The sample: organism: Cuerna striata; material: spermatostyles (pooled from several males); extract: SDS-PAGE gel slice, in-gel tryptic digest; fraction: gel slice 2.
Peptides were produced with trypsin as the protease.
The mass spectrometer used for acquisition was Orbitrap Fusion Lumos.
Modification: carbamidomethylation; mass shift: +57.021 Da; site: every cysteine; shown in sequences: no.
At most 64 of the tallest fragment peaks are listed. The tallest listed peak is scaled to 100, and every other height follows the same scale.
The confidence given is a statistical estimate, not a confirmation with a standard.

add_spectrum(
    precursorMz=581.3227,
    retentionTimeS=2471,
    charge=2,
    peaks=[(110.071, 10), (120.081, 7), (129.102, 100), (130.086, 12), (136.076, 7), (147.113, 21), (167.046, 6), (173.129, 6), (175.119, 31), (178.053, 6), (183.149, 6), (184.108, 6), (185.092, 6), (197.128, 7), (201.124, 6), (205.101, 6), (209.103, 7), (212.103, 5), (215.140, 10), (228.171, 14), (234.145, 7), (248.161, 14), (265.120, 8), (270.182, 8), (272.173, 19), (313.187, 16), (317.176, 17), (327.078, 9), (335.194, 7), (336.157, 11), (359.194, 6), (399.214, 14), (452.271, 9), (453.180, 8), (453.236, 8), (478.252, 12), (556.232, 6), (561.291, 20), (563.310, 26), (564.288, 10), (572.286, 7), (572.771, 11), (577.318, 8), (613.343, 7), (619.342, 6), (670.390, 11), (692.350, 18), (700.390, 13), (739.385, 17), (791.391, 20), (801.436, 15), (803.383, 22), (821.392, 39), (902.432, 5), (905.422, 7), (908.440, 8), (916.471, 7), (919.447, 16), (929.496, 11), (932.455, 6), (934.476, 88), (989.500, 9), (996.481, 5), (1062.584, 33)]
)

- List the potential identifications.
  #1 VKIEDVTETK, 99%

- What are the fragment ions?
  129.10: y1-H2O, 934.48: y8, 821.39: y7, 803.38: y7-H2O, 147.11: y1, 692.35: y6, 248.16: y2, 228.17: b2, 478.25: y4, 130.09: y1-NH3, 577.32: y5, 916.47: y8-H2O, 359.19: y3-H2O

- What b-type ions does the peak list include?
  b2.

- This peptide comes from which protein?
  Nucleosome assembly protein 1-like 1 (g.14773, A0A1B6EW74, Cuerna arida), residues 86 to 95; the same sequence is also encoded elsewhere (other genes: 1).

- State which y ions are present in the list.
  y1, y2, y4, y5, y6, y7 and y8.